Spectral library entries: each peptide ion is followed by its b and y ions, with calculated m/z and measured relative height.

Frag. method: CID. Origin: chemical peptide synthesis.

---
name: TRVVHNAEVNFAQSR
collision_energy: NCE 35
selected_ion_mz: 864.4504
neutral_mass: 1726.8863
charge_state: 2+
mass: [258.16,262.15,357.22,389.72,390.21,411.22,454.24,456.29,461.25,475.74,503.78,511.26,560.80,568.28,593.35,608.32,634.33,636.81,669.85,686.34,707.39,722.36,733.88,735.88,777.39,778.43,813.93,821.43,907.47,950.47,1006.54,1021.51,1120.59,1135.55,1267.65,1272.61,1338.69,1371.68,1466.75,1470.74,1553.78]
int: [7.0,5.0,8.0,5.0,9.0,3.0,13.0,13.0,13.0,2.0,7.0,2.0,34.0,2.0,24.0,15.0,30.0,32.0,14.0,10.0,22.0,26.0,22.0,5.0,10.0,23.0,10.0,100.0,78.0,28.0,27.0,55.0,25.0,73.0,17.0,50.0,20.0,22.0,9.0,31.0,9.0]
ann: ["b2","y2","b3","b7++","y3","y7++","b8++","b4","y4","y8++","b9++","y9++","b10++","y10++","b5","y5","b11++","y11++","b12++","y12++","b6","y6","b13++","y13++","b14++","b7","y14++","y7","b8","y8","b9","y9","b10","y10","b11","y11","b12","y12","b13","y13","b14"]

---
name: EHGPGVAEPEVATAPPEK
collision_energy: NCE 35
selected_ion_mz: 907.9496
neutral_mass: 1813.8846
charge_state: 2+
mass: [267.11,324.13,373.21,470.26,471.25,478.20,541.30,577.27,619.82,642.35,648.31,713.38,746.39,774.90,777.35,812.45,834.90,843.43,941.49,1003.45,1038.55,1102.52,1167.59,1173.55,1238.63,1274.60,1337.69,1345.64,1394.72,1442.69,1491.77,1548.79]
int: [4.0,9.0,8.0,97.0,25.0,1.0,11.0,19.0,2.0,8.0,12.0,14.0,9.0,33.0,26.0,7.0,2.0,15.0,1.0,3.0,100.0,5.0,40.0,3.0,87.0,4.0,5.0,43.0,3.0,1.0,17.0,27.0]
ann: ["b2","b3","y3","y4","y9++","b5","y5","b6","y12++","y6","b7","y7","y15++","y16++","b8","y8","b17++","y17++","y9","b10","y10","b11","y11","b12","y12","b13","y13","b14","y14","b15","y15","y16"]

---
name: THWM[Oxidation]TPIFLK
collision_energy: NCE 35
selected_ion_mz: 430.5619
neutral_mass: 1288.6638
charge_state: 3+
mass: [239.11,309.20,337.14,407.27,425.19,520.35,572.23,617.40]
int: [2.0,2.0,2.0,4.0,100.0,3.0,2.0,4.0]
ann: ["b2","y5++","b5++","y3","b3","y4","b4","y5"]

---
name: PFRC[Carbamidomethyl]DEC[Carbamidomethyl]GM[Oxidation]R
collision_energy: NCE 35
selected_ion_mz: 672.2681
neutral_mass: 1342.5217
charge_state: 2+
mass: [401.23,472.16,483.18,539.21,550.21,561.26,585.21,623.74,676.29,783.28,805.33,943.31,965.36,1022.38,1169.42]
int: [22.2,5.6,13.9,75.0,19.4,11.1,13.9,22.2,100.0,5.6,72.2,19.4,8.3,8.3,19.4]
ann: ["b3","y7++","b7++","y4","y8++","b4","b9++","y9++","b5","y6","b6","y7","b7","b8","b9"]

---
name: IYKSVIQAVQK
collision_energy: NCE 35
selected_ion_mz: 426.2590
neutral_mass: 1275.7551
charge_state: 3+
mass: [147.11,187.62,223.14,275.17,277.15,287.17,296.18,343.71,352.72,374.24,393.25,405.25,416.75,445.28,452.27,492.28,500.81,501.80,565.83,573.34,582.34,591.35,686.42,704.43,832.49,872.52,903.53]
int: [4.0,3.0,2.0,4.0,17.0,10.0,2.0,19.0,30.0,15.0,2.0,5.0,15.0,58.0,9.0,8.0,100.0,62.0,3.0,66.0,84.0,17.0,4.0,12.0,1.0,4.0,1.0]
ann: ["y1","y3++","y4++","y2","b2","y5++","b5++","y6++","b6++","y3","y7++","b3","b7++","y4","b8++","b4","y9++","b9++","b10++","y5","y10++","b5","y6","b6","b7","y8","b8"]

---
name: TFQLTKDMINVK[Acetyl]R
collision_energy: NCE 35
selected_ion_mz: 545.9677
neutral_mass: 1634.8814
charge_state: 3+
mass: [175.12,222.65,249.12,279.67,336.21,345.22,360.21,377.18,401.73,417.72,444.29,483.24,490.27,523.29,539.78,558.34,573.82,591.31,596.81,630.36,646.34,671.42,694.39,719.41,731.39,834.44,917.49,965.48,1078.56]
int: [1.0,1.0,13.0,4.0,4.0,11.0,1.0,5.0,1.0,1.0,10.0,5.0,5.0,6.0,13.0,43.0,17.0,5.0,6.0,31.0,6.0,7.0,100.0,3.0,4.0,4.0,1.0,15.0,4.0]
ann: ["y1","y3++","b2","y4++","y5++","y2","b6++","b3","y6++","b7++","y3","b8++","b4","y8++","b9++","y4","y9++","b5","b10++","y10++","b11++","y5","y11++","b6","b12++","b7","y7","b8","b9"]

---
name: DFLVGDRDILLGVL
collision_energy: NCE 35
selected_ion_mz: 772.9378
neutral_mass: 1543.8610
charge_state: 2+
mass: [288.19,376.19,401.28,402.21,475.26,514.36,572.80,585.35,627.44,629.35,641.89,657.86,707.39,742.47,1031.52,1070.62,1144.60,1169.69,1257.68,1314.71]
int: [3.0,2.0,4.0,1.0,1.0,5.0,3.0,2.0,1.0,8.0,3.0,39.0,100.0,3.0,5.0,2.0,9.0,1.0,12.0,4.0]
ann: ["y3","b3","y4","b7++","b4","y5","b10++","y11++","y6","b11++","y12++","b12++","b13++","y7","b9","y10","b10","y11","b11","b12"]

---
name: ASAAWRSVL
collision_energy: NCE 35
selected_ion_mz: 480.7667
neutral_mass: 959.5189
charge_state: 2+
mass: [159.08,230.11,231.17,301.15,318.20,322.17,365.69,366.21,401.73,415.22,445.25,474.30,487.23,643.33,660.38,730.36,731.42,802.46,829.43]
int: [9.0,7.0,4.0,19.0,2.0,2.0,3.0,3.0,74.0,100.0,7.0,19.0,3.0,15.0,50.0,8.0,26.0,19.0,41.0]
ann: ["b2","b3","y2","b4","y3","b6++","b7++","y6++","y7++","b8++","y8++","y4","b5","b6","y5","b7","y6","y7","b8"]

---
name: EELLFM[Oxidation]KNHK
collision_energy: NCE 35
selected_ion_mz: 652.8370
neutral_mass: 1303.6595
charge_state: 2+
mass: [259.09,372.18,410.71,454.23,467.25,485.26,511.25,523.79,526.31,579.78,588.32,632.33,673.35,779.36,933.50,1021.50,1046.58,1158.56,1175.62]
int: [1.0,19.0,2.0,2.0,20.0,26.0,2.0,3.0,1.0,7.0,100.0,6.0,3.0,1.0,50.0,2.0,1.0,16.0,2.0]
ann: ["b2","b3","y6++","b7++","y7++","b4","b8++","y8++","y4","b9++","y9++","b5","y5","b6","y7","b8","y8","b9","y9"]